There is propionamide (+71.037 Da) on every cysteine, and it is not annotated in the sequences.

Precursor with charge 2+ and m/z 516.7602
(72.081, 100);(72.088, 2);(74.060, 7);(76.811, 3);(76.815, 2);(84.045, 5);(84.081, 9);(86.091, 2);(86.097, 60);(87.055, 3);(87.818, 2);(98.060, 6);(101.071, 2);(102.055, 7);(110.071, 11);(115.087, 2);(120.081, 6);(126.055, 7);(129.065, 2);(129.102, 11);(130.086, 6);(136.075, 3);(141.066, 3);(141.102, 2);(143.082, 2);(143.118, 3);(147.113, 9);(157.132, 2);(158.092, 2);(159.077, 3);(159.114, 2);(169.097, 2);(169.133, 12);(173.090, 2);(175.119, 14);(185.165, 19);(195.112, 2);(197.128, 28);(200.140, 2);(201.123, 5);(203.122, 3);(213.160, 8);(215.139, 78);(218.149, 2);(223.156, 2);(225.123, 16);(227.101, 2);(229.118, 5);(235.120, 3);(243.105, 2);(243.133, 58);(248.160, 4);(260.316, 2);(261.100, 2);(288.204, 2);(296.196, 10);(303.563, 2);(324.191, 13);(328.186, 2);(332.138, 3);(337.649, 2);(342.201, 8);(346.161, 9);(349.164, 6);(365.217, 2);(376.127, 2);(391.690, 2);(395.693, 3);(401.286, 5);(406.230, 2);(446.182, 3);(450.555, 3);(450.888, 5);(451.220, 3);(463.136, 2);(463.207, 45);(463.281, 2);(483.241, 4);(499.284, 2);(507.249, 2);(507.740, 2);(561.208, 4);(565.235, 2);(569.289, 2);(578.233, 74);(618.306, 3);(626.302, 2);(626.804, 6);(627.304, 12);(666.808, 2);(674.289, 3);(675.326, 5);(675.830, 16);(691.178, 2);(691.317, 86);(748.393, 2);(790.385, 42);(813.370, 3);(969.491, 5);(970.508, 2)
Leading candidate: ELVLDNCR, probability 0.99
Formula: C42H73N13O15S
Theoretical neutral mass: 1031.5070 Da
Cleavages seen: 6 of 7
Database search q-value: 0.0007
Protein: Acidic leucine-rich nuclear phosphoprotein 32 family member A (ANP32A, P51122)
Organism: Bos taurus
Observed mass: 1031.506 Da
Order taken from the database: E1-L2
What each peak is:
72.081 Imm-V
84.045 Imm-E-H2O
86.097 Imm-L/I
87.055 Imm-N
102.055 a1
158.092 y1-NH3
175.119 y1
185.165 int LV-CO
201.123 int LD-CO
213.160 int LV
215.139 a2
225.123 b2-H2O
229.118 int LD
243.133 b2
324.191 b3-H2O
328.186 int VLD
332.138 y2-NH3
337.649 y5-NH3 2+
342.201 b3
346.161 y5 2+
349.164 y2
395.693 y6 2+
446.182 y3-NH3
463.207 y3
561.208 y4-NH3
578.233 y4
674.289 y5-NH3
691.317 y5
790.385 y6

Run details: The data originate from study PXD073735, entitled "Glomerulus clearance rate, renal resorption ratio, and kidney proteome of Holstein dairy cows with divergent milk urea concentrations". This sample is of Bos taurus origin. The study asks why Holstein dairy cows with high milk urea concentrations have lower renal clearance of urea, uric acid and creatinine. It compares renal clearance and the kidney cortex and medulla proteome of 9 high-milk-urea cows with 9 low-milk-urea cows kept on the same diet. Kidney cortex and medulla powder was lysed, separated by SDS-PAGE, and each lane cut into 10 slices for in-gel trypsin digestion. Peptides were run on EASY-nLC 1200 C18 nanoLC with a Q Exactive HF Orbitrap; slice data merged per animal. Sample conditions: strain: German Holstein; material: kidney cortex and medulla; medium: total mixed ration, 15% crude protein. Protein cleavage by trypsin. Note that the instrument was Q Exactive HF.